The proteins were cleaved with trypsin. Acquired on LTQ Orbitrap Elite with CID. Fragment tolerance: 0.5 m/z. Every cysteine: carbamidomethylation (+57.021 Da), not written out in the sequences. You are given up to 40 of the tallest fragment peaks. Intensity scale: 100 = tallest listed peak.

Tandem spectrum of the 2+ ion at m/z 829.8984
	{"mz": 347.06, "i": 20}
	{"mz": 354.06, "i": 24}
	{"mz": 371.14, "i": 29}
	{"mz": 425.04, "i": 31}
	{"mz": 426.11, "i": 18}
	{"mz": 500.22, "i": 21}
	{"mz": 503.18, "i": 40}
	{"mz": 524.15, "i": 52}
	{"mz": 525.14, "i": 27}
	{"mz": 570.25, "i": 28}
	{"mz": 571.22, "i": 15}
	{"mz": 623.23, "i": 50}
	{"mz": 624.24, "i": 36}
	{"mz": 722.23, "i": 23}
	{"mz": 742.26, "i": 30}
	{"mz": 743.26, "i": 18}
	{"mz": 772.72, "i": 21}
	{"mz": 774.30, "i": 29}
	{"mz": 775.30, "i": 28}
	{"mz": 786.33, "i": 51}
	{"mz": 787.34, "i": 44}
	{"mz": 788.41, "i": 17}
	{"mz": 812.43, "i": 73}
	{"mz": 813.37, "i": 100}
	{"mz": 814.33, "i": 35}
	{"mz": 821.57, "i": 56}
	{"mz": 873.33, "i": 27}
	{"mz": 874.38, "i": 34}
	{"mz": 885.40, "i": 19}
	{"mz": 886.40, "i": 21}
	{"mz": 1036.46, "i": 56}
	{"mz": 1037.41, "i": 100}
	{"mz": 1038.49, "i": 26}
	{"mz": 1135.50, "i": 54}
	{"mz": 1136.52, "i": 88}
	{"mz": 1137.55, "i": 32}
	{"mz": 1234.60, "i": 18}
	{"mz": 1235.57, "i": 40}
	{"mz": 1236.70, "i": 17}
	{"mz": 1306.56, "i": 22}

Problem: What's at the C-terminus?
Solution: Arginine, R.

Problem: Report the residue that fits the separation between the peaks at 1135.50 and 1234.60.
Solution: It works out to 99.10, which fits valine (V) (residue mass 99.07).

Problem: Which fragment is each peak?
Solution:
| m/z | ion |
|---|---|
| 774.30 | y6 |
| 873.33 | y7 +V |
| 1036.46 | y8 +Y |
| 1135.50 | y9 +V |
| 1234.60 | y10 +V |
| 354.06 | b3 +DTH |
| 425.04 | b4 +A |
| 524.15 | b5 +V |
| 623.23 | b6 +V |
| 786.33 | b7 +Y |
| 885.40 | b8 +V |
| 500.22 | b9++ +N |

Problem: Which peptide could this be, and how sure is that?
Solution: DTHAVVYVNQNNER
Match confidence: 0.99

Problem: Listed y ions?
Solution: y6, y7, y8, y9 and y10.

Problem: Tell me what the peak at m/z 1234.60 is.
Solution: m/z: 1234.60 | Ion: y10 | Description: the last 10 residues (VVYVNQNNER), charge 1+

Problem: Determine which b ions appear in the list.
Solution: b3, b4, b5, b6, b7, b8 and b9.

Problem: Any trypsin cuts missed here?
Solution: No missed sites.